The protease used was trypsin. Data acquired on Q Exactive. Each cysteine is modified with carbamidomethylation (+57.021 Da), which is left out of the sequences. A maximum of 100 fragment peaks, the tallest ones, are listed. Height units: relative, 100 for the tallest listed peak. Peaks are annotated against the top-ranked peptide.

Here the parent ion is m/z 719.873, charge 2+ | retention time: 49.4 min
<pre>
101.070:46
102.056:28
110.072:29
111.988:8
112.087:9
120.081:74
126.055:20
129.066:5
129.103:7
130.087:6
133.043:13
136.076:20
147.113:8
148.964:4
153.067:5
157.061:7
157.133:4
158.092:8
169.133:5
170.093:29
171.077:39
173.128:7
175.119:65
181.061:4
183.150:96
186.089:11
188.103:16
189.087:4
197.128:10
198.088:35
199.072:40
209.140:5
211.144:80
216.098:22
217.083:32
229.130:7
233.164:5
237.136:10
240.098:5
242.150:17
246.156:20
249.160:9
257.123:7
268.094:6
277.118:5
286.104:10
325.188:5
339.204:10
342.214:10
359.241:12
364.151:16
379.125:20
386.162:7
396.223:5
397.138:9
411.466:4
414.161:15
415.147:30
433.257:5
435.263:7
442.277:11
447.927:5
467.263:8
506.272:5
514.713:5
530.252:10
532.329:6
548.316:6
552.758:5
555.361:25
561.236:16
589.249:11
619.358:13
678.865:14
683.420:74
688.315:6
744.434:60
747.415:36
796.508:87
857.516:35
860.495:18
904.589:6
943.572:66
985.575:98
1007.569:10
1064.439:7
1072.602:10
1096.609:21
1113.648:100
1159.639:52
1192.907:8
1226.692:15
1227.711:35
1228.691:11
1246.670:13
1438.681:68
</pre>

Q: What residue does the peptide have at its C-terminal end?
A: Arginine, i.e. R.

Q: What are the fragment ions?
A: 796.508 -> y7-64, 120.081 -> imm(F), 683.420 -> y6-64, 943.572 -> y8-64, 175.119 -> y1, 1159.639 -> y10-64, 101.070 -> a1, 199.072 -> b2-17, 747.415 -> y6, 198.088 -> b2-18, 415.147 -> b4-17, 102.056 -> imm(E), 555.361 -> y5-64, 216.098 -> b2, 246.156 -> y2, 860.495 -> y7, 188.103 -> a2, 364.151 -> SEF internal, 561.236 -> b5-18, 414.161 -> b4-18, 619.358 -> y5, 1246.670 -> y11-64, 359.241 -> y3, 442.277 -> y4-64, 342.214 -> y3-17, 286.104 -> b3-17, 1007.569 -> y8, 112.087 -> imm(R-17), 158.092 -> y1-17, 229.130 -> y2-17, 506.272 -> y4

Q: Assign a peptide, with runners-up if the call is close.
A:
- QSSEFIQLM(ox)LAR | 99%